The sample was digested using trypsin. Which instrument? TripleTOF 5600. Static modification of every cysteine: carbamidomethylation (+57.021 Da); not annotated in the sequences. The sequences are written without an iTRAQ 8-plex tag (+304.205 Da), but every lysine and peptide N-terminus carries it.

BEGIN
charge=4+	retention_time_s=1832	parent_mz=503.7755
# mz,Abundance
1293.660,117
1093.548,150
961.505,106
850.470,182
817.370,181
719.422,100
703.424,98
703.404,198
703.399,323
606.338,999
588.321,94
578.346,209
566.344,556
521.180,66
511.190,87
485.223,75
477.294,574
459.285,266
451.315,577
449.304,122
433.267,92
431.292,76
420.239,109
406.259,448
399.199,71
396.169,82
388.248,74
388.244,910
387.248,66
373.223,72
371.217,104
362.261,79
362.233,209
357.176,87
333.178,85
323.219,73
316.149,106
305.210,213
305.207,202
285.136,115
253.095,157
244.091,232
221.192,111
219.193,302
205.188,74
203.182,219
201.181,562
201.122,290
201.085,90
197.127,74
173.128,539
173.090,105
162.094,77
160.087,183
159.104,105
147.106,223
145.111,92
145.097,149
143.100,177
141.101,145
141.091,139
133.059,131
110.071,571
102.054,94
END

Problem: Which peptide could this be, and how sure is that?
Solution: TAELSLDQFHDK
Confidence: high, 99%
Runners-up: none found

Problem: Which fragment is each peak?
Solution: 451.315 is y1; 566.344 is y2; 703.404 is y3; 850.470 is y4; 1093.548 is y6; 1293.660 is y8; 406.259 is b1; 477.294 is b2; 606.338 is b3; 719.422 is b4; 961.505 is y5-NH3; 459.285 is b2-H2O; 588.321 is b3-H2O; 449.304 is a2; 578.346 is a3; 316.149 is int(SLD); 357.176 is int(LDQ); 102.054 is imm(E); 110.071 is imm(H); 305.210 is tag ion

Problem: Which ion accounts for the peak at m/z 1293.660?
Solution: It is y8 at m/z 1293.660: the last 8 residues (SLDQFHDK), charge 1+.

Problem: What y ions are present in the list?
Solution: y1, y2, y3, y4, y6 and y8.